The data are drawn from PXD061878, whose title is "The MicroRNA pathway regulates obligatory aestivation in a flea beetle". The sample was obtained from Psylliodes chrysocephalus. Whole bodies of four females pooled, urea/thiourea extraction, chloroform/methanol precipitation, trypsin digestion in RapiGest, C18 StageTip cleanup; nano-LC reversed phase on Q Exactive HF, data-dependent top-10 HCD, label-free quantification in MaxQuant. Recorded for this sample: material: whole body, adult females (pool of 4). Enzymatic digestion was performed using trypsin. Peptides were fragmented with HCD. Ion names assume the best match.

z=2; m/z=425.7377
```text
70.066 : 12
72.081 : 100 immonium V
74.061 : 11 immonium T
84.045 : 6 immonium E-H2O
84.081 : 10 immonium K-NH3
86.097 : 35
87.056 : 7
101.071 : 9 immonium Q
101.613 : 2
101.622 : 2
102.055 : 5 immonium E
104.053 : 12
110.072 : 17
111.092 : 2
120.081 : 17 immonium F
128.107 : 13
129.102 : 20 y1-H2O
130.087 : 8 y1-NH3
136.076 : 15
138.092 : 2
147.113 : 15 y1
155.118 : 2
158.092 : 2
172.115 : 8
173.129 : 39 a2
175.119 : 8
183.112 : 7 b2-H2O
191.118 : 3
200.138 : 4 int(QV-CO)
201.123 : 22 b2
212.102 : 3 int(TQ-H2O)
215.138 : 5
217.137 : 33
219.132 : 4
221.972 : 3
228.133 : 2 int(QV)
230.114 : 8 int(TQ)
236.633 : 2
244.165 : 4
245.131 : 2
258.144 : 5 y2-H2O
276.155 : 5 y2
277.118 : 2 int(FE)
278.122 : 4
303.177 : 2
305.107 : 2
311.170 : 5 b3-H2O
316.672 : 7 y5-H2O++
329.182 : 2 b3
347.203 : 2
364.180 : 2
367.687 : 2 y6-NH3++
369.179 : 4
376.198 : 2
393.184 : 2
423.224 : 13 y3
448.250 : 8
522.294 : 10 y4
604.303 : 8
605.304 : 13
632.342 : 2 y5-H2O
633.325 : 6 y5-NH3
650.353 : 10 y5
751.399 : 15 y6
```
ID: VTQVFEK
Match confidence: high
Other candidates: -
Modifications: none
Chemical formula: C39H63N9O12
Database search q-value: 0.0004
Residues whose order the peaks leave open: none